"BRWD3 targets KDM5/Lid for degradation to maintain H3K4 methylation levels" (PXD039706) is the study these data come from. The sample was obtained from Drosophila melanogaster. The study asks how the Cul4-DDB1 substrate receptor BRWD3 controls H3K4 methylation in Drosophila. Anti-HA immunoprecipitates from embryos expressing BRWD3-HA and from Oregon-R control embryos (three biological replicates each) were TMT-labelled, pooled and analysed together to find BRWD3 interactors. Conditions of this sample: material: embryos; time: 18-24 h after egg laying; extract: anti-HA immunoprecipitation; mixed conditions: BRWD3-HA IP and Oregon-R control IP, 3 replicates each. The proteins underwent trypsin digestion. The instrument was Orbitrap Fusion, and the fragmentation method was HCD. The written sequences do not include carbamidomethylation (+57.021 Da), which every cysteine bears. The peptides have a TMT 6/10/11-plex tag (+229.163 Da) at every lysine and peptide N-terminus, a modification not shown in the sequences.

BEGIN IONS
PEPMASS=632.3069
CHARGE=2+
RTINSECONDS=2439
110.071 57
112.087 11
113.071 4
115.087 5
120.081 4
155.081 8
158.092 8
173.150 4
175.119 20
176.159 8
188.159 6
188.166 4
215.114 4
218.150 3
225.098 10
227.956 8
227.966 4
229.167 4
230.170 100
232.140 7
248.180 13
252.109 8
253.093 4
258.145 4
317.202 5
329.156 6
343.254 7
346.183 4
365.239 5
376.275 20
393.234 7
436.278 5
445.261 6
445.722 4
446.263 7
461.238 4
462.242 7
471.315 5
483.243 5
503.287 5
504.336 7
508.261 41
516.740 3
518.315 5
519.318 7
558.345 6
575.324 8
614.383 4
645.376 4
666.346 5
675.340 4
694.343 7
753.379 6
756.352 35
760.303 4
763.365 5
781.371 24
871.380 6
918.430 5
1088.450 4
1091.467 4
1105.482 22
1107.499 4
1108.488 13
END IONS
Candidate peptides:
* YDWSHNGR (99%)
Modified residues: only the fixed ones
Intensity explained: 58%
Backbone bonds with an ion: 7 of 7
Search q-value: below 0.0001
Protein: Terribly reduced optic lobes, isoform BD (trol, A0ACD4DAU3)
Species: Drosophila melanogaster
Measured neutral mass: 1262.599 Da
Order taken from the database: none
Peak assignments:
whole tag 230.170
imm H 110.071
b2 508.261
y6 756.352
b4 781.371
y1 175.119
imm R-NH3 112.087
y1-NH3 158.092
b3 694.343
b1 393.234
y2 232.140
y7 871.380
a4 753.379
y3-NH3 329.156
b4-H2O 763.365
a3 666.346
y4 483.243
a1 365.239
b5 918.430
y3 346.183
y2-NH3 215.114
b6++ 516.740